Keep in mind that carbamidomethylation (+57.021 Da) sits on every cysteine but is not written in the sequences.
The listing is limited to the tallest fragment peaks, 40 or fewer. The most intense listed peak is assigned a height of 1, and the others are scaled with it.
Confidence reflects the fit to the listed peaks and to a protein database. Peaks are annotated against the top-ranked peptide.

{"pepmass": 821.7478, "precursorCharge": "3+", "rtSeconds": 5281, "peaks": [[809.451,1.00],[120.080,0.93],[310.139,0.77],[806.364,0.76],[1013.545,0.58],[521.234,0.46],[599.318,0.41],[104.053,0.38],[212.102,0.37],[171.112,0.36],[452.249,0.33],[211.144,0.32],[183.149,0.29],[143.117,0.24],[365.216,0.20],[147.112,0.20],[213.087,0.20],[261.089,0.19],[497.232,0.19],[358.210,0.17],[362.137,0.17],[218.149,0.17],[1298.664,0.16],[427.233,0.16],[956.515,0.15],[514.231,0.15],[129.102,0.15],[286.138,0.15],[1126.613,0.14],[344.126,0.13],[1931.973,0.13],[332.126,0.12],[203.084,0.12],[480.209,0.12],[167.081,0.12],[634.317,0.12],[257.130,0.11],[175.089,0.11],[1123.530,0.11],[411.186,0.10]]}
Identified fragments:
104.053,immonium M
120.080,immonium F
129.102,y(1)-H2O+
143.117,a(2)+
147.112,y(1)+
171.112,b(2)+
175.089,int(AM-CO)
183.149,int(PL-CO)
203.084,int(AM)
211.144,int(PL)
212.102,int(PN)
213.087,int(PD)
218.149,y(2)+
261.089,int(ME)
286.138,int(LGD)
310.139,int(PPD)
332.126,int(AME)
344.126,int(MET-H2O)
358.210,int(FPL)
362.137,int(MET)
365.216,y(3)+
411.186,int(TPPD)
452.249,y(4)+
497.232,int(PNLGD)
514.231,b(5)-H2O+
521.234,int(PPDPN)
599.318,y(5)+
634.317,int(PPDPNL)
809.451,y(7)+
956.515,y(8)+
1013.545,y(9)+
1126.613,y(10)+
1298.664,y(12)+
1931.973,y(18)+
Likeliest peptide: VAMETPPDPNLGDLGFPLFSFAK
Reliability: near certain
Elemental formula: C115H171N25O33S; Theoretical neutral mass: 2462.2192 Da; Mass error: +1.0 ppm; Share of listed intensity explained: 88%; Bond coverage: 12 of 22; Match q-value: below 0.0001

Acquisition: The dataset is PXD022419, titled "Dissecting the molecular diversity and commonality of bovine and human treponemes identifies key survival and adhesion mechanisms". Sample details: material: cell pellet. Protease used: trypsin. The peptides were measured on Q Exactive.